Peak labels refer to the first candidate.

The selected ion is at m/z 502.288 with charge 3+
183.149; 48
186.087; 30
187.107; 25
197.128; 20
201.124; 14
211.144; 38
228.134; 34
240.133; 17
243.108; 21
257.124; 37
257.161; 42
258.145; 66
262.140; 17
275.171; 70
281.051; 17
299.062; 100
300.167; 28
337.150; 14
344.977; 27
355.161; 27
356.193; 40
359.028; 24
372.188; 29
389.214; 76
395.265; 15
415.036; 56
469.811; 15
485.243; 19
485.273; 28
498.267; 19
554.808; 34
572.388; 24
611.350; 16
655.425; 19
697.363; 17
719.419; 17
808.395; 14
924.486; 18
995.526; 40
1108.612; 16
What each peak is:
262.14 y2
697.36 y6
924.49 y8
995.53 y9
498.27 y9²⁺
1108.61 y10
554.81 y10²⁺
611.35 y11²⁺
187.11 b2
808.40 y7-NH3
Best hit: VSPLLAVQHNLADK (99%)
Modifications: none | Calculated mass: 1503.8409 Da | Share of listed intensity explained: 18% | Backbone bonds with an ion: 7 of 13 | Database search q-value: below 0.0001 | Species: Chlorobaculum tepidum | Precursor neutral mass: 1503.842 Da | Order taken from the database: V1-S2, V7-Q8, H9-A12, D13-K14

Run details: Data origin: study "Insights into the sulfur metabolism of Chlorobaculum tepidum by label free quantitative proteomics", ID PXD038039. Material from Chlorobaculum tepidum TLS was analysed. Sample details: material: whole cell lysate; time: 40 hours post incubation. Enzyme used for proteolysis: trypsin. Frag. method: HCD.